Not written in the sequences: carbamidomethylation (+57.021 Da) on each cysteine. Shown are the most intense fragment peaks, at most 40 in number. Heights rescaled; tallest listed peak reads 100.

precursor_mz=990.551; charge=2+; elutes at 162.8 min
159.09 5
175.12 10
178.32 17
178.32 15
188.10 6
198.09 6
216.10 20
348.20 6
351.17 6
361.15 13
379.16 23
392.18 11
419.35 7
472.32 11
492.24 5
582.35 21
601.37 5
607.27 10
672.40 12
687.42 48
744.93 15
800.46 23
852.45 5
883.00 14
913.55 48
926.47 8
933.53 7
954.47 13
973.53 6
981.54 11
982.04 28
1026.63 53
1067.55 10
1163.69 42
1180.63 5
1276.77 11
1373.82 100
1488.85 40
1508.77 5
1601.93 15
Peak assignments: y1 at 175.12; y4 at 472.32; y5 at 601.37; y6 at 672.40; y7 at 800.46; y8 at 913.55; y9 at 1026.63; y10 at 1163.69; y10(2+) at 582.35; y11 at 1276.77; y12 at 1373.82; y12(2+) at 687.42; y13 at 1488.85; y13(2+) at 744.93; y14 at 1601.93; y15(2+) at 883.00; y16(2+) at 933.53; b2 at 216.10; b3 at 379.16; b4 at 492.24; b5 at 607.27; b8 at 954.47; b9 at 1067.55; b10 at 1180.63; b13 at 1508.77; b2-H2O at 198.09; b3-H2O at 361.15; a2 at 188.10; a3 at 351.17; a8 at 926.47; prec-H2O(2+) at 981.54; prec-NH3(2+) at 982.04; int(PLH) at 348.20; int(YLD) at 392.18
Top candidate: NTYLDPLHLLQAELLAR
Match probability: 0.99
Mods: none; Calculated monoisotopic mass: 1979.0840 Da; Share of listed intensity explained: 92%; Backbone bonds with an ion: 14 of 16; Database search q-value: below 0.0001; Precursor neutral mass: 1979.087 Da

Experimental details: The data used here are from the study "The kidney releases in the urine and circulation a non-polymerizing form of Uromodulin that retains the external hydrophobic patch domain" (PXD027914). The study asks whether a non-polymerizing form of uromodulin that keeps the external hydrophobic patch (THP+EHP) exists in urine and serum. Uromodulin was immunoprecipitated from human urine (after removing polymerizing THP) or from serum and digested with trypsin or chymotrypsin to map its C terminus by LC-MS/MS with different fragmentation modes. Recorded for this sample: organism: Homo sapiens; method: Orbitrap Fusion Lumos, trypsin digest, EThcD. The peptides come from proteins digested with trypsin. Frag. method: HCD.